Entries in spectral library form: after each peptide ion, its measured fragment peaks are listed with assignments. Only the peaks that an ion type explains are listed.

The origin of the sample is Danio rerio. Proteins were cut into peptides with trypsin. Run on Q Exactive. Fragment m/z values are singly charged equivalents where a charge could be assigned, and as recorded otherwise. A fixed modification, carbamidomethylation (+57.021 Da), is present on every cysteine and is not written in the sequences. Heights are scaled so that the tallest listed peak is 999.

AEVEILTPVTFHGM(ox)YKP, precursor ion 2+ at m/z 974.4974
102.055, 99 = Imm-E / 110.071, 144 = Imm-H / 120.081, 348 = Imm-F / 136.076, 268 = Imm-Y / 173.092, 254 = a2 /
201.087, 810 = b2 / 300.155, 643 = b3 / 342.202, 257 = VEI internal / 401.202, 126 = a4 / 429.198, 979 = b4 /
514.287, 306 = a5 / 542.283, 322 = b5 / 655.363, 126 = b6 / 748.347, 115 = y6 / 996.456, 142 = y8 /
1077.521, 224 = y9-H2O / 1078.510, 196 = y9-NH3 / 1128.586, 666 = y10-CH4SO / 1192.579, 999 = y10 / 1229.627, 180 = y11-CH4SO /
1293.632, 525 = y11 / 1406.704, 204 = y12
Confidence in the match: almost certain

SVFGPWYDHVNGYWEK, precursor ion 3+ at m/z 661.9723
102.055, 65 = Imm-E / 110.071, 75 = Imm-H / 120.081, 685 = Imm-F / 127.086, 54 = GP-CO internal / 129.102, 144 = y1-H2O /
130.086, 92 = y1-NH3 / 136.076, 173 = Imm-Y / 147.113, 165 = y1 / 155.081, 68 = GP internal / 159.093, 179 = Imm-W /
159.113, 999 = a2 / 177.102, 40 = FG-CO internal / 187.107, 264 = b2 / 205.097, 77 = FG internal / 219.149, 51 = VF-CO internal /
247.144, 27 = VF internal / 256.144, 84 = PW-CO internal / 258.144, 72 = y2-H2O / 276.155, 77 = y2 / 284.140, 58 = PW internal /
341.160, 40 = GPW internal / 462.234, 53 = y3 / 562.229, 22 = PWYD internal / 625.294, 25 = y4 / 682.309, 31 = y5 /
788.354, 29 = y12-H2O^2 / 796.358, 71 = y6 / 895.425, 70 = y7 / 1032.492, 85 = y8 / 1147.517, 89 = y9 /
1310.577, 135 = y10 / 1496.650, 139 = y11 / 1593.707, 358 = y12 / 1650.730, 278 = y13 / 1797.805, 176 = y14
Confidence in the match: almost certain

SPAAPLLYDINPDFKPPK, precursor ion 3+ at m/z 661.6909
120.081, 349 = Imm-F / 129.102, 263 = y1-H2O / 130.086, 128 = y1-NH3 / 136.076, 536 = Imm-Y / 141.102, 48 = PA-CO internal /
147.113, 265 = y1 / 157.097, 257 = a2 / 169.097, 125 = PA internal / 183.149, 293 = PL-CO internal / 185.092, 321 = b2 /
201.123, 150 = DI-CO internal / 211.144, 308 = PL internal / 212.103, 62 = NP internal / 213.087, 157 = PD internal / 228.135, 96 = a3 /
229.118, 69 = DI internal / 238.119, 117 = b3-H2O / 240.134, 129 = PAA internal / 244.165, 159 = y2 / 256.129, 659 = b3 /
279.097, 154 = YD internal / 299.171, 81 = a4 / 323.208, 74 = y3-H2O / 324.228, 187 = PLL internal / 327.166, 274 = b4 /
341.218, 999 = y3 / 392.181, 52 = LYD internal / 405.729, 43 = y7-H2O^2 / 469.313, 48 = y4 / 488.249, 124 = PDFK internal /
519.292, 56 = b6-H2O / 537.301, 143 = b6 / 602.314, 335 = PLLYD internal / 616.380, 113 = y5 / 650.386, 160 = b7 /
731.405, 88 = y6 / 828.462, 293 = y7 / 828.944, 57 = y14^2 / 928.470, 177 = b9 / 942.501, 242 = y8 /
1055.584, 41 = y9 / 1170.610, 53 = y10 / 1333.661, 150 = y11
Confidence in the match: almost certain

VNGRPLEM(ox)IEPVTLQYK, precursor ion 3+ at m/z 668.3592
101.071, 69 = Imm-Q / 102.055, 100 = Imm-E / 129.102, 120 = y1-H2O / 130.086, 60 = y1-NH3 / 136.076, 82 = Imm-Y /
147.113, 113 = y1 / 169.133, 117 = PV-CO internal / 186.124, 37 = a2 / 197.129, 82 = PV internal / 201.123, 178 = VT internal /
214.117, 72 = b2 / 215.139, 44 = TL internal / 280.165, 39 = PVT-H2O internal / 298.175, 73 = PVT internal / 310.176, 80 = y2 /
343.197, 48 = TLQ internal / 420.223, 40 = y3-H2O / 421.206, 57 = y3-NH3 / 427.238, 63 = b4 / 438.233, 70 = y3 /
539.320, 69 = PVTLQ internal / 551.320, 63 = y4 / 652.365, 188 = y5 / 749.388, 71 = b7-NH3 / 751.439, 48 = y6 /
766.417, 174 = b7 / 848.485, 999 = y7 / 895.467, 34 = y15^2 / 896.430, 108 = b8-NH3 / 913.454, 715 = b8 /
952.488, 35 = y16^2 / 959.513, 50 = y8-H2O / 977.525, 76 = y8 / 1026.531, 89 = b9 / 1091.583, 119 = b10-CH4SO /
1155.584, 83 = b10
Confidence in the match: almost certain

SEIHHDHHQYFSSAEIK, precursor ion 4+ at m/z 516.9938
101.071, 167 = Imm-Q / 102.055, 171 = Imm-E / 110.072, 550 = Imm-H / 120.081, 999 = Imm-F / 129.102, 543 = y1-H2O /
130.086, 232 = y1-NH3 / 136.076, 548 = Imm-Y / 147.113, 462 = y1 / 159.077, 74 = SA internal / 173.092, 69 = AE-CO internal /
189.087, 332 = a2 / 201.087, 149 = AE internal / 217.081, 231 = b2 / 242.186, 55 = y2-H2O / 251.150, 103 = IH internal /
260.197, 310 = y2 / 288.119, 109 = SAE internal / 371.231, 84 = y3-H2O / 375.151, 79 = SSAE internal / 460.274, 102 = y4 /
467.224, 70 = b4 / 633.769, 52 = b10-H2O^2 / 781.405, 94 = y7 / 856.368, 101 = b7 / 965.430, 158 = a8 /
993.434, 216 = b8 / 1093.485, 79 = a9 / 1103.470, 162 = b9-H2O / 1121.485, 902 = b9 / 1256.556, 380 = a10 /
1284.549, 407 = b10
Confidence in the match: almost certain

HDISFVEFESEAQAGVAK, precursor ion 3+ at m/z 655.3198
101.071, 193 = Imm-Q / 102.055, 251 = Imm-E / 110.072, 292 = Imm-H / 120.081, 999 = Imm-F / 129.102, 350 = y1-H2O /
130.086, 153 = y1-NH3 / 147.113, 290 = y1 / 200.139, 74 = y2-H2O / 201.123, 464 = y2-NH3 / 218.150, 97 = y2 /
228.134, 69 = AGV internal / 253.093, 102 = b2 / 374.238, 80 = y4 / 445.276, 97 = y5 / 582.264, 83 = b5-H2O /
600.275, 178 = b5 / 644.371, 128 = y7 / 699.344, 182 = b6 / 828.390, 380 = b7 / 860.447, 244 = y9
Confidence in the match: almost certain